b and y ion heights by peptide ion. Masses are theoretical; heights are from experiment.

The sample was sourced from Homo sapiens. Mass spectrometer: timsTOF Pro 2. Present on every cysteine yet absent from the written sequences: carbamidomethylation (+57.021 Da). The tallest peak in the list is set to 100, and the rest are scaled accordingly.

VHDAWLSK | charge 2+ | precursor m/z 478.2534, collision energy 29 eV
234.145	100	y2+
347.229	100	y3+
352.162	34	b3+
423.199	84	b4+
533.308	31	y4+
604.345	100	y5+
609.278	72	b5+
719.372	88	y6+
722.362	31	b6+

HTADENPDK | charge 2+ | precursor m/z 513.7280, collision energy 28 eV
239.114	51	b2+
359.193	100	y3+
425.178	27	b4+
473.235	28	y4+
554.221	22	b5+
602.278	13	y5+
668.263	82	b6+
717.305	26	y6+
765.316	24	b7+
788.342	39	y7+
880.343	56	b8+
889.390	28	y8+

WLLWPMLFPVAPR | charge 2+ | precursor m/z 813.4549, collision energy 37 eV
272.172	87	y2+
300.171	92	b2+
343.209	36	y3+
413.255	100	b3+
539.330	47	y5+
599.334	88	b4+
686.398	39	y6+
696.387	43	b5+
799.482	56	y7+
930.523	10	y8+
1027.576	60	y9+
1213.655	50	y10+

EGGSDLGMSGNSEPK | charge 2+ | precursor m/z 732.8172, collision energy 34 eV
244.093	50	b3+
244.166	24	y2+
331.125	45	b4+
373.208	43	y3+
446.152	51	b5+
460.240	31	y4+
559.236	100	b6+
574.283	20	y5+
616.257	40	b7+
631.305	50	y6+
718.337	39	y7+
849.377	21	y8+
906.399	99	y9+
1019.483	10	y10+
1221.469	38	b13+